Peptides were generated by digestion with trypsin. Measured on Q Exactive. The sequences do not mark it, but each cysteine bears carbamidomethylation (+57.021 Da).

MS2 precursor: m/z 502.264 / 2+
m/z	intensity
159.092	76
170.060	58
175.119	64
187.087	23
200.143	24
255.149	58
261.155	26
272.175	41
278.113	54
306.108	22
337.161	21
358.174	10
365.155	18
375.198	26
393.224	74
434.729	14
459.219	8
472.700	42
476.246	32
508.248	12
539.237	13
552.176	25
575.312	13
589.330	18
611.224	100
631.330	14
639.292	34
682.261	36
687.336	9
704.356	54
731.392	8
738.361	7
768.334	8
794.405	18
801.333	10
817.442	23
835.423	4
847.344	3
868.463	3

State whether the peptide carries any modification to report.
No, none to report.

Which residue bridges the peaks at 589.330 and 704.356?
A residue mass of 115.027, that of aspartate (D), matches the observed gap of 115.026.

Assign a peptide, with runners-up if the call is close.
WLDLTNNK, 0.99

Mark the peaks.
W immonium 159.092 | y2+ 261.155 | a2+ 272.175 | y3-NH3+ 358.174 | y3+ 375.198 | y4-NH3+ 459.219 | y4+ 476.246 | y5+ 589.330 | y6-NH3+ 687.336 | y6+ 704.356 | y7+ 817.442

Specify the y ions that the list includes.
y2, y3, y4, y5, y6 and y7.

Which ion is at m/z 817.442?
The signal at m/z 817.442 corresponds to y7+, namely the last 7 residues (LDLTNNK), charge 1+.